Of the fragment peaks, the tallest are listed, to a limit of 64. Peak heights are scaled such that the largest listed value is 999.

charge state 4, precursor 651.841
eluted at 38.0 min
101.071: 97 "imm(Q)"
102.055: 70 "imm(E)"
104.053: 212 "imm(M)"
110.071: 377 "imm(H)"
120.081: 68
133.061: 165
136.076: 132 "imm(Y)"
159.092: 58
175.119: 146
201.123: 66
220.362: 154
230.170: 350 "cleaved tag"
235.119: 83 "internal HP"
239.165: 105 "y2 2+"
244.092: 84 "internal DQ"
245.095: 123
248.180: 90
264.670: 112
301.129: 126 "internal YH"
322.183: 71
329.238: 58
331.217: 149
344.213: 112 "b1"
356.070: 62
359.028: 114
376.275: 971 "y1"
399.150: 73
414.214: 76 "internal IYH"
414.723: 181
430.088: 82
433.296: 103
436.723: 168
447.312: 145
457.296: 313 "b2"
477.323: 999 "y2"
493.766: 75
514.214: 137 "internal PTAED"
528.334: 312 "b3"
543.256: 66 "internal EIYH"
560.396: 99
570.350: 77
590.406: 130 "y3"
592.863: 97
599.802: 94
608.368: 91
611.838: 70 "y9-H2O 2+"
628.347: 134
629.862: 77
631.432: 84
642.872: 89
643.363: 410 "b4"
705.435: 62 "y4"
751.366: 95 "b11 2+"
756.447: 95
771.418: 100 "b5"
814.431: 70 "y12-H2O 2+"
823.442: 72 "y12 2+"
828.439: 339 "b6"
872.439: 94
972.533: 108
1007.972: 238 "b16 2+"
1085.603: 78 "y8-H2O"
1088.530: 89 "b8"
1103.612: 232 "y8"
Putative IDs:
  (tmt)-NLADQGMEIYHPTAEDLTK(tmt) (prob. 0.99)
Theoretical neutral mass: 2603.3307 Da
Cleavages seen: 13 of 18
Protein's organism: Oceanidesulfovibrio marinus
Measured neutral mass: 2603.335 Da
Stretches of unproven order: I9-H11, P12-E15

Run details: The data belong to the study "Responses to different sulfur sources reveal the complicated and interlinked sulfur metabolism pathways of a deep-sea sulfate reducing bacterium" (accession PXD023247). The sample under study is from Oceanidesulfovibrio marinus. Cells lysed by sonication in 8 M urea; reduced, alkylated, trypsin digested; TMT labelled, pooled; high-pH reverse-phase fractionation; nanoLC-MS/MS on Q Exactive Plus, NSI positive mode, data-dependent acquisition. Experimental condition: run type: fraction series; strain: CS1; material: cells. Peptides were generated by digestion with trypsin. Fragmentation: HCD; instrument: Q Exactive Plus.